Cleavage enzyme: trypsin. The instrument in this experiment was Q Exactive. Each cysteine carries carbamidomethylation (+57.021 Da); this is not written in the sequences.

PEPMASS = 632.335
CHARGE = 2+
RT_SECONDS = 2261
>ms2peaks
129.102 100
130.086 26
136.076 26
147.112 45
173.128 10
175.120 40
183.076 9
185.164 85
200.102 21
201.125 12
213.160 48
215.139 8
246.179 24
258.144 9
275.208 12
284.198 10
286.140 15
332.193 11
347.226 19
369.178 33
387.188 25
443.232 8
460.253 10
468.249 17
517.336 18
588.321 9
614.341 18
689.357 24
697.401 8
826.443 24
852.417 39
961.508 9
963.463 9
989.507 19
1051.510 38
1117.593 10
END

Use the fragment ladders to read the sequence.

The precursor's neutral mass is 1262.655 Da, given m/z 632.335 and charge 2+.

y series, C-terminal residue first, counted from water plus a proton (19.018):
y1 147.112: +128.094 = K
y3 332.193: +185.081 = possibly A + N, or G + Q (order not shown)
y4 460.253: +128.060 = Q
y5 588.321: +128.068 = Q
y6 689.357: +101.036 = T
y7 852.417: +163.060 = Y
y9 1051.510: +199.093 = possibly A + Q (order not shown)
Subtract the last y ion from the whole peptide (MH+): 212.15 = possibly L/I + V (order not shown)

Starting from a proton (1.007), the b series reads from the N-terminus:
b2 213.160: +212.153 = possibly L/I + V (order not shown)
b3 284.198: +71.038 = A

From b 284.198, y 852.417 and the neutral mass: 128.06 = Q

Reading, N- to C-terminus: (212.153 Da)AQYTQQ(185.081 Da)K (unresolved stretches are given as masses).

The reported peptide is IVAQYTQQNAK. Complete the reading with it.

- IV: calculated 212.152, observed 212.153
- NA: calculated 185.080, observed 185.081
Calculated mass 1262.662 Da; observed 1262.655 Da.

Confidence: confident
Peak identities:
  129.102 y1-H2O
  130.086 y1-NH3
  136.076 imm(Y)
  147.112 y1
  185.164 a2
  200.102 int AQ
  201.125 y2-NH3
  213.160 b2
  284.198 b3
  286.140 y5-NH3++
  332.193 y3
  443.232 y4-NH3
  460.253 y4
  588.321 y5
  689.357 y6
  852.417 y7
  963.463 y8-NH3
  1051.510 y9